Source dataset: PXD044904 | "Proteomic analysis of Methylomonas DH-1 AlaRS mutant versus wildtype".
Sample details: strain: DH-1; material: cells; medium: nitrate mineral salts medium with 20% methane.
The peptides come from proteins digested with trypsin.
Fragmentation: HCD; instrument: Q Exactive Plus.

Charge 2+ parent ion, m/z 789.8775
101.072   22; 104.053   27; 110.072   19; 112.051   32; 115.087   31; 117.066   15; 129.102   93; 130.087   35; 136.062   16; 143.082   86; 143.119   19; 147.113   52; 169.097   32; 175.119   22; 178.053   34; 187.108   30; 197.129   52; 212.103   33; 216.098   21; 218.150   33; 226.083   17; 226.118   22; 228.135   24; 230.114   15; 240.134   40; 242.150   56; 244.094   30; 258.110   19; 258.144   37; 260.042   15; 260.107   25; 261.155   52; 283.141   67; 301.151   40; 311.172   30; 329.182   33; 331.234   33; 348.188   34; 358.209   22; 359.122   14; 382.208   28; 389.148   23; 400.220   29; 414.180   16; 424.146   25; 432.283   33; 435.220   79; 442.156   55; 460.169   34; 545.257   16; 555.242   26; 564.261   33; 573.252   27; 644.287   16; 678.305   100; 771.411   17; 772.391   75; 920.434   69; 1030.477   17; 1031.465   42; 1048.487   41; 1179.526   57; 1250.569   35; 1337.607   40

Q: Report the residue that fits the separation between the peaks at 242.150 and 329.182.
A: The spacing comes out at 87.032. That corresponds to serine (S), residue mass 87.032.

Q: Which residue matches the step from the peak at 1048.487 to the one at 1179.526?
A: The gap comes to 131.039. The residue that fits is methionine (M), residue mass 131.040.

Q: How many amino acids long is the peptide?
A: 15 residues.

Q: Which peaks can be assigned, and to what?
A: 147.11 -> y1+; 261.16 -> y2+; 348.19 -> y3+; 435.22 -> y4+; 564.26 -> y5+; 678.31 -> y6+; 920.43 -> y8+; 1048.49 -> y9+; 1179.53 -> y10+; 1250.57 -> y11+; 1337.61 -> y12+; 143.08 -> b2+; 242.15 -> b3+; 329.18 -> b4+; 400.22 -> b5+; 129.10 -> y1-H2O+; 130.09 -> y1-NH3+; 1030.48 -> y9-H2O+; 1031.47 -> y9-NH3+; 311.17 -> b4-H2O+; 382.21 -> b5-H2O+; 115.09 -> a2+; 169.10 -> internal VS-H2O; 187.11 -> internal VS; 216.10 -> internal NE-CO; 226.08 -> internal NE-H2O; 228.14 -> internal IN; 230.11 -> internal QE-CO; 240.13 -> internal AVS-H2O; 244.09 -> internal NE; 258.11 -> internal QE; 258.14 -> internal AVS; 260.11 -> internal MQ; 389.15 -> internal MQE; 101.07 -> Q immonium; 104.05 -> M immonium

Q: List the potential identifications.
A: {"AAVSAMQEINESSNK": "firm, 99%"}

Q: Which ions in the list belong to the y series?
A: y1, y2, y3, y4, y5, y6, y8, y9, y10, y11 and y12.

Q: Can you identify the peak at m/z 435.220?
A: m/z 435.220 corresponds to y4+, i.e. the last 4 residues (SSNK), charge 1+.

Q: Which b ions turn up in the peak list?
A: b2, b3, b4 and b5.